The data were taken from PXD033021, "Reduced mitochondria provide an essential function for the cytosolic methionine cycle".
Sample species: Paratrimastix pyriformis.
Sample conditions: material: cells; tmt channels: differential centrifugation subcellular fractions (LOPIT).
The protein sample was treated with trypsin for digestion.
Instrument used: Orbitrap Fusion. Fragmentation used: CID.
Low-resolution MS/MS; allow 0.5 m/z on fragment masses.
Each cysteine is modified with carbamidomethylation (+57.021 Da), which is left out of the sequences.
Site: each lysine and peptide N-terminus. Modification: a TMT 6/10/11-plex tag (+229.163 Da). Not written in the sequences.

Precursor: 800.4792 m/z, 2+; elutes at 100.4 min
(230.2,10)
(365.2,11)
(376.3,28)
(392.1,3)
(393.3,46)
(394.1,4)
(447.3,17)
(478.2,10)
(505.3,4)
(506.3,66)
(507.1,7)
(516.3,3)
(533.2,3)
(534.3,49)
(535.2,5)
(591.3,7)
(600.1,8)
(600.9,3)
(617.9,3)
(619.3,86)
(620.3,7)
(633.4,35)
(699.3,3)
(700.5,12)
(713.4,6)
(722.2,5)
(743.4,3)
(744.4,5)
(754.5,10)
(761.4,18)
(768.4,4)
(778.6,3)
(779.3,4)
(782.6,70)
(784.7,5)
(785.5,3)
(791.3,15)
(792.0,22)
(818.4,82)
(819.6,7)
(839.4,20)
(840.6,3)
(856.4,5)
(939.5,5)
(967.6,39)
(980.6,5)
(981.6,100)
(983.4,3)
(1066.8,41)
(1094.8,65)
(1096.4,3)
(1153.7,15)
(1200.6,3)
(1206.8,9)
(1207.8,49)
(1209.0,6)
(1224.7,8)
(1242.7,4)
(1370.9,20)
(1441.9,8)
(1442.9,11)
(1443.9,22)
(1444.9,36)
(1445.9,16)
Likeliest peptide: YLLYGQVSAK
Confidence: 99%
Formula: C70[13C]8H124N14[15N]2O19 | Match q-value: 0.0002 | Stretches of unproven order: none
Fragment annotation:
m/z 365.2: a1
m/z 376.3: y1
m/z 393.3: b1
m/z 394.1: b1 iso1
m/z 447.3: y2
m/z 478.2: a2
m/z 506.3: b2
m/z 516.3: y3-H2O
m/z 534.3: y3
m/z 535.2: y3 iso1
m/z 591.3: a3
m/z 619.3: b3
m/z 620.3: b3 iso1
m/z 633.4: y4
m/z 743.4: y5-H2O
m/z 744.4: y5-NH3
m/z 754.5: a4
m/z 761.4: y5
m/z 782.6: b4
m/z 791.3: prec-H2O^2+
m/z 818.4: y6
m/z 819.6: y6 iso1
m/z 839.4: b5
m/z 840.6: b5 iso1
m/z 939.5: a6
m/z 967.6: b6
m/z 981.6: y7
m/z 1066.8: b7
m/z 1094.8: y8
m/z 1153.7: b8
m/z 1206.8: b9-H2O
m/z 1207.8: y9
m/z 1209.0: y9 iso1
m/z 1224.7: b9